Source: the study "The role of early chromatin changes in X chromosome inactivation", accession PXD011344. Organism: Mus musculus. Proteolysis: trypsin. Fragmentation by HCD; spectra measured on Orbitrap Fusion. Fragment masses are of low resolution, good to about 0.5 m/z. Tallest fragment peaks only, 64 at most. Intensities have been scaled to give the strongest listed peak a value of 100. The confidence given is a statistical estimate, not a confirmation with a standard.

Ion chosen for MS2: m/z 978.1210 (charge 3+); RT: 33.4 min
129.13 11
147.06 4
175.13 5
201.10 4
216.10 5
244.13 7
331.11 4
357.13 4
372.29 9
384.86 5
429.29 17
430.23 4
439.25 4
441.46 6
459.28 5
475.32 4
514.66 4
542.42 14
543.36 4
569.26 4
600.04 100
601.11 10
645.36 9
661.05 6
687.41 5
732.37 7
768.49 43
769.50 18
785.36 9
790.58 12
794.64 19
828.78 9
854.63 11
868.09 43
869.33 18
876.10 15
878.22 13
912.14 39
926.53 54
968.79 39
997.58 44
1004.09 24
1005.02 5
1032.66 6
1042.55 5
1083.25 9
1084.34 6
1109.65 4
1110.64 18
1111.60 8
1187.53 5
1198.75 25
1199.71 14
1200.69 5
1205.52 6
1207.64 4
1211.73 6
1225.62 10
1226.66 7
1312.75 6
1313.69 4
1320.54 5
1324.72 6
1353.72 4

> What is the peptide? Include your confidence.
  SKDKWSTDQEDGSDQDLAGTPELGPQK	99%

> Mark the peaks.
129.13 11 y1-H2O
147.06 4 y1
175.13 5 ?
201.10 4 ?
216.10 5 b2
244.13 7 ?
331.11 4 b3
357.13 4 ?
372.29 9 y3
384.86 5 y7(2+)
429.29 17 y4
430.23 4 y4 13C
439.25 4 ?
441.46 6 ?
459.28 5 b4
475.32 4 ?
514.66 4 ?
542.42 14 y5
543.36 4 y5 13C
569.26 4 ?
600.04 100 ?
601.11 10 ?
645.36 9 b5
661.05 6 b11(2+)
687.41 5 ?
732.37 7 b6
768.49 43 y7
769.50 18 y7 13C
785.36 9 ?
790.58 12 b14(2+)
794.64 19 ?
828.78 9 ?
854.63 11 b15(2+) or b24(3+)
868.09 43 y24(3+)
869.33 18 ?
876.10 15 ?
878.22 13 ?
912.14 39 b16(2+)
926.53 54 y9
968.79 39 b17(2+)
997.58 44 y10
1004.09 24 b18(2+)
1005.02 5 ?
1032.66 6 b19(2+)
1042.55 5 ?
1083.25 9 b20(2+)
1084.34 6 ?
1109.65 4 ?
1110.64 18 y11
1111.60 8 y11 13C
1187.53 5 ?
1198.75 25 ?
1199.71 14 ?
1200.69 5 ?
1205.52 6 b10
1207.64 4 y12-H2O
1211.73 6 ?
1225.62 10 y12
1226.66 7 y12 13C
1312.75 6 ?
1313.69 4 ?
1320.54 5 b11
1324.72 6 ?
1353.72 4 y13

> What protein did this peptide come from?
Protein cordon-bleu (Cobl, Q5NBX1), residues 503 to 529.

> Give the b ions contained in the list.
b2, b3, b4, b5, b6, b10, b11, b14, b16, b17, b18, b19 and b20.

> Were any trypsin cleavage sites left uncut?
The number of missed sites is 2: after K2 and K4.

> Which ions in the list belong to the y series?
y1, y3, y4, y5, y7, y9, y10, y11, y12, y13 and y24.